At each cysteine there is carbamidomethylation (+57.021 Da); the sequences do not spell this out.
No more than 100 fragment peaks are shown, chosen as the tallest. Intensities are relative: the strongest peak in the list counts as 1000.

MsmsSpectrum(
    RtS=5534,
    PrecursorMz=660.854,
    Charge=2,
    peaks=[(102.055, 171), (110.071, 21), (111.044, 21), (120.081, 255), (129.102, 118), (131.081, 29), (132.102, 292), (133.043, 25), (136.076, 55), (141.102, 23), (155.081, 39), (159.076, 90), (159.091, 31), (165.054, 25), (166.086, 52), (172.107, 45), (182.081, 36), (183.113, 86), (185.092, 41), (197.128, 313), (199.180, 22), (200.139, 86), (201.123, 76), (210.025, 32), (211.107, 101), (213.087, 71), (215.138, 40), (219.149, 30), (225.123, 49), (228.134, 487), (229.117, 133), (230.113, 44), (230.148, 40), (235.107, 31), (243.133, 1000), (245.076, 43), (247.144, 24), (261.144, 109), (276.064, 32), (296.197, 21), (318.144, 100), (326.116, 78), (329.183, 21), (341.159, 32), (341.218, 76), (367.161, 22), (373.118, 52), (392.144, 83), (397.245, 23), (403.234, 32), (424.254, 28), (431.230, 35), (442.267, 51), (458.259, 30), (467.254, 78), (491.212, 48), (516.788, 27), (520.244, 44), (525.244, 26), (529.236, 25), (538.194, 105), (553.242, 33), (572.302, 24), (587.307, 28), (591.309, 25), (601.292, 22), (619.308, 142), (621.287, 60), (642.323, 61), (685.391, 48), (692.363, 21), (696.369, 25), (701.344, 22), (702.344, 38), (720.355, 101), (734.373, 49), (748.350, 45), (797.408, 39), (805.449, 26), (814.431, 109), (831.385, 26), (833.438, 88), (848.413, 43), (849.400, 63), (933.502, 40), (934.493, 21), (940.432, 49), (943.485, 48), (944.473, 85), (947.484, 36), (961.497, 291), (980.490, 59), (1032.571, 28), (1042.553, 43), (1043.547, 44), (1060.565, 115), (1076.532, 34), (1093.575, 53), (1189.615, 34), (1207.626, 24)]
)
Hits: {"INLTKDEFVEL": 0.99}
Chemical formula: C60H97N13O20
Theoretical neutral mass: 1319.6973 Da
Protein: Dual specificity calcium/calmodulin-dependent 3',5'-cyclic nucleotide phosphodiesterase 1B (PDE1B, Q01064)
Protein positions: 313-323
Taxon: Homo sapiens
Residues the ladder does not order: K5-D6
Explained peaks: y2-H2O = 243.133 | b2 = 228.134 | int(LT-H2O) = 197.128 | y1 = 132.102 | b8 = 961.497 | immonium F = 120.081 | immonium E = 102.055 | int(VE) = 229.117 | b9 = 1060.565 | y2 = 261.144 | b7 = 814.431 | b2-NH3 = 211.107 | a2 = 200.139 | b8-NH3 = 944.473 | int(DEF) = 392.144 | int(VE-CO) = 201.123 | b3 = 341.218 | y8 = 980.490 | y9 = 1093.575 | b4 = 442.267 | int(DEFV) = 491.212 | b8-H2O = 943.485 | b6 = 685.391 | b9-NH3 = 1043.547 | b9-H2O = 1042.553 | int(DE) = 245.076 | a8 = 933.502 | int(LT) = 215.138 | int(TK) = 230.148 | b7-NH3 = 797.408 | b10 = 1189.615 | int(FV-CO) = 219.149 | int(LTKD) = 458.259 | a9 = 1032.571 | b4-H2O = 424.254 | y10 = 1207.626 | int(FV) = 247.144 | int(NLT) = 329.183

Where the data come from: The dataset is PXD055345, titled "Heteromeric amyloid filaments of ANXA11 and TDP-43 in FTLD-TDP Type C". Taxon: Homo sapiens. The sample: material: prefrontal cortex, sarkosyl-insoluble filament extract; clinical group: FTLD-TDP type C; extract: sarkosyl-insoluble, chymotrypsin digest; fraction: 2. The digest was prepared with chymotrypsin. Instrument = Q Exactive Plus; fragmentation = HCD.